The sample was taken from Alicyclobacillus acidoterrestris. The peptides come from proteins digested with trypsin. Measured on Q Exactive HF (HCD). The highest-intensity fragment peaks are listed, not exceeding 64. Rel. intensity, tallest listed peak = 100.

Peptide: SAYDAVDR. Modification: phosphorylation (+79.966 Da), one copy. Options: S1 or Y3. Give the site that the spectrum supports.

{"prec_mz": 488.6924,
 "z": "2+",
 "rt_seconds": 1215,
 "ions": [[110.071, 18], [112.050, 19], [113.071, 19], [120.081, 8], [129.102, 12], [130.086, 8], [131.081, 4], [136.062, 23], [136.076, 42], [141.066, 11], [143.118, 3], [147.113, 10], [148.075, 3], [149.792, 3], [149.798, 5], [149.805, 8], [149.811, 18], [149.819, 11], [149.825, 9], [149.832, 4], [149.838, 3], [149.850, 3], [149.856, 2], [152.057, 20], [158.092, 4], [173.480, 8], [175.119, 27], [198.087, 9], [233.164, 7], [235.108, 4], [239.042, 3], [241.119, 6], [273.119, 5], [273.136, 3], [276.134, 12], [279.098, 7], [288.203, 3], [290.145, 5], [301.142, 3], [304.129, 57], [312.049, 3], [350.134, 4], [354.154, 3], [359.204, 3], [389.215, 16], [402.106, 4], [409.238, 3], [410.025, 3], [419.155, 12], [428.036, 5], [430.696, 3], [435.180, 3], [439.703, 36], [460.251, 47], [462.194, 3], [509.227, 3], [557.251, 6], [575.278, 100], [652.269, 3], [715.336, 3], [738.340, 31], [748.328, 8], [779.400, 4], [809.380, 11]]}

The modification is on S1: S(ph)AYDAVDR. The signal assigned to b2 at 239.042, y6 at 738.340 and y7 at 809.380 is compatible with S1 and not with Y3.

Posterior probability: 0.99
Peak identities:
- y1, 175.119
- y2, 290.145
- y3, 389.215
- y4, 460.251
- y5, 575.278
- y6, 738.340
- y7, 809.380
- b2, 239.042
- b3, 402.106
- y1-NH3, 158.092
- y2-NH3, 273.119
- b2-H3PO4, 141.066
- b3-H3PO4, 304.129
- b4-H3PO4, 419.155
- parent-H3PO4²⁺, 439.703
- int. AY, 235.108
- int. YD, 279.098
- int. AYD, 350.134
- imm(Y), 136.076